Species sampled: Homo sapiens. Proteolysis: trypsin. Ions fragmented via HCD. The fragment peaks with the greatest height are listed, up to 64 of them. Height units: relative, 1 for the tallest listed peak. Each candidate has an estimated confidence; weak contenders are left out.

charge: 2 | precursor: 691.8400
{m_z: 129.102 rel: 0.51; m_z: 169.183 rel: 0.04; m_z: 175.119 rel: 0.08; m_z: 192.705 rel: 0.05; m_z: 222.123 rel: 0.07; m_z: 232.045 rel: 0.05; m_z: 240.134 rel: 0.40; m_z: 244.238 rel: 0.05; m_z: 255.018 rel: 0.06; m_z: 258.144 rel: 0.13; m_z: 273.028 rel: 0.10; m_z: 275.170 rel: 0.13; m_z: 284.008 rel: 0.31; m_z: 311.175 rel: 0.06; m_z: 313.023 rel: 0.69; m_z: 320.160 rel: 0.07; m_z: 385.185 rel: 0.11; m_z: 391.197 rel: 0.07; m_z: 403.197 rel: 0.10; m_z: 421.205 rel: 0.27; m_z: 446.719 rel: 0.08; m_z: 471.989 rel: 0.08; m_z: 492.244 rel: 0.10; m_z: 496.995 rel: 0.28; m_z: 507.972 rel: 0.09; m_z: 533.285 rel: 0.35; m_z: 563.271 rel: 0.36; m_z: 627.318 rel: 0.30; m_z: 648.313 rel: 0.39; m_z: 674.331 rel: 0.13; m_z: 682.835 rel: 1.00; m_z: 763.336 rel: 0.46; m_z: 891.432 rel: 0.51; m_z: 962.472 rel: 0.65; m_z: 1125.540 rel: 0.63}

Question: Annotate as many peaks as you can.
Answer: y1 +R = 175.12, y4 +MNI = 533.29, y5 +D = 648.31, y6 +D = 763.34, y7 +K = 891.43, y8 +A = 962.47, y9 +Y = 1125.54, y9++ = 563.27, y10++ +K = 627.32, b2 +EK = 258.14, b3 +Y = 421.21, b4 +A = 492.24, b2-H2O = 240.13, b3-H2O = 403.20, parent-H2O++ = 682.84

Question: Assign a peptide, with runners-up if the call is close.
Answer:
  EKYAKDDMNIR (almost certain, 99%)

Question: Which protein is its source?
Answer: Corepressor interacting with RBPJ 1 (CIR1, Q86X95), residues 105 to 115.

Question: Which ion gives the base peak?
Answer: The peak at m/z 682.835 is parent-H2O++: the whole peptide after loss of water.

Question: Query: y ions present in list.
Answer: y1, y4, y5, y6, y7, y8, y9 and y10.

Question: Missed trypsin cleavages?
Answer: 2 skipped, after K2 and K5.